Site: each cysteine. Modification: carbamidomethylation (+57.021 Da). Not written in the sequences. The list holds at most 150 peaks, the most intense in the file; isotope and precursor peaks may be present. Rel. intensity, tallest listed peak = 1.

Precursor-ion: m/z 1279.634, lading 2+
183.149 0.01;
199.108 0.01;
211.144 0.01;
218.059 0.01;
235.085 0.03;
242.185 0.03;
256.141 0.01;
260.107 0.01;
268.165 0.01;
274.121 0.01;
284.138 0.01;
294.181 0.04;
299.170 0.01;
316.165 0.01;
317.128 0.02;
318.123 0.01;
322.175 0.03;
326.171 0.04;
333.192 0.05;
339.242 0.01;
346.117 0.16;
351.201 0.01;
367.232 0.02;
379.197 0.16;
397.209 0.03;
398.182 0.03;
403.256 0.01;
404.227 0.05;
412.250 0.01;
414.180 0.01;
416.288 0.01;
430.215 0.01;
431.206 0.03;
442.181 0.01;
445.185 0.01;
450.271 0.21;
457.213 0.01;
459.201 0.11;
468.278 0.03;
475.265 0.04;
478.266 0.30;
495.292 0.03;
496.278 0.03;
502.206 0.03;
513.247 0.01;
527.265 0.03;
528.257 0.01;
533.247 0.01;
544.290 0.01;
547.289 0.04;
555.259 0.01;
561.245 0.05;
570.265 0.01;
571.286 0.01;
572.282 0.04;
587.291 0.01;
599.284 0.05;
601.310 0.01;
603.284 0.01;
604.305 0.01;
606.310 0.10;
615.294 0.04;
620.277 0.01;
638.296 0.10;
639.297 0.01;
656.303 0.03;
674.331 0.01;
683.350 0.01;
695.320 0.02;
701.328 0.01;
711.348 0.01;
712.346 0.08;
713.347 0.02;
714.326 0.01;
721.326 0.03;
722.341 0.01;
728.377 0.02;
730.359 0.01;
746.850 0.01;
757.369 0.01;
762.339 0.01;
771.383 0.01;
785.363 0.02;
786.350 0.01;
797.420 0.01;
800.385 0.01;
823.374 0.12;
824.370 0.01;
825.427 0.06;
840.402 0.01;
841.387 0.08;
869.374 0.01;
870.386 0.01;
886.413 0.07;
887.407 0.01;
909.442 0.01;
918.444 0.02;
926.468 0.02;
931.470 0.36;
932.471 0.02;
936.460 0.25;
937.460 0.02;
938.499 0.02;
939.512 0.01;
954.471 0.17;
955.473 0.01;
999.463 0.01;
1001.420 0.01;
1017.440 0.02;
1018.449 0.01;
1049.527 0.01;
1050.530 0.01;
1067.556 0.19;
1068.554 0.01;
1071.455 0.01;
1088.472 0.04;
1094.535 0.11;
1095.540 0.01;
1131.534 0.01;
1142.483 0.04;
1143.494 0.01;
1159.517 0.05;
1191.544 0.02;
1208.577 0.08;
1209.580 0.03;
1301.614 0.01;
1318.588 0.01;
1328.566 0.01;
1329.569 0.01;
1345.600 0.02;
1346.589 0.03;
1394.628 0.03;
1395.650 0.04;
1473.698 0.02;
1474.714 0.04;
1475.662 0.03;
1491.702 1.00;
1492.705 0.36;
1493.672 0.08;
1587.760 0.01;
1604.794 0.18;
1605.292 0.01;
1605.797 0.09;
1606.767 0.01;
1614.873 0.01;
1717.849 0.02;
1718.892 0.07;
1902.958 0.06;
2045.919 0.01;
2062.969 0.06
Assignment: EPLGVCGQIIPWNYPLDMAAWK
ID confidence: very strong, 99%
Alternatives: none found
PTMs: only the fixed ones; Elemental formula: C119H176N28O31S2; Share of listed intensity explained: 73%; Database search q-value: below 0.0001
Fragment annotation: 333.192 y2 +WK | 404.227 y3 +A | 475.265 y4 +A | 606.310 y5 +M | 721.326 y6 +D | 931.470 y8 +PL | 1094.535 y9 +Y | 1208.577 y10 +N | 1491.702 y12 +PW | 1604.794 y13 +I | 1902.958 y16 +GQI | 2062.969 y17 +C | 397.209 b4 | 496.278 b5 +V | 656.303 b6 +C | 841.387 b8 +GQ | 954.471 b9 +I | 1067.556 b10 +I | 316.165 y2-NH3 | 1191.544 y10-NH3 | 1473.698 y12-H2O | 1587.760 y13-NH3 | 322.175 b3-H2O | 379.197 b4-H2O | 478.266 b5-H2O | 638.296 b6-H2O | 695.320 b7-H2O | 823.374 b8-H2O | 936.460 b9-H2O | 199.108 a2 | 468.278 a5 | 183.149 internal PL-CO | 211.144 internal PL | 218.059 internal CG | 260.107 internal VC | 268.165 internal PLG | 274.121 internal MAA | 284.138 internal PW | 299.170 internal GQI | 317.128 internal GVC | 326.171 internal PLD | 346.117 internal CGQ | 367.232 internal PLGV | 398.182 internal PWN | 430.215 internal LGVC | 445.185 internal VCGQ | 457.213 internal PLDM | 459.201 internal CGQI | 527.265 internal PLGVC | 561.245 internal PWNY | 599.284 internal PLDMAA | 771.383 internal PWNYPL | 639.297 b6-H2O iso1 | 824.370 b8-H2O iso1 | 932.471 y8 iso1 | 937.460 b9-H2O iso1 | 955.473 b9 iso1 | 1068.554 b10 iso1 | 1095.540 y9 iso1 | 1209.580 y10 iso1 | 1492.705 y12 iso1 | 1605.797 y13 iso1

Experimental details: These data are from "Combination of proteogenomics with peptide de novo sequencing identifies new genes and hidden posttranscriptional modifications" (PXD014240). Organism of origin: Sordaria macrospora. Recorded for this sample: strain: R19027 (wild type); genotype: wild type; genome: PRJNA391581; material: mycelium; time: 7 days; medium: BMM liquid medium; method: trypsin digestion, pH 8. Digest: trypsin.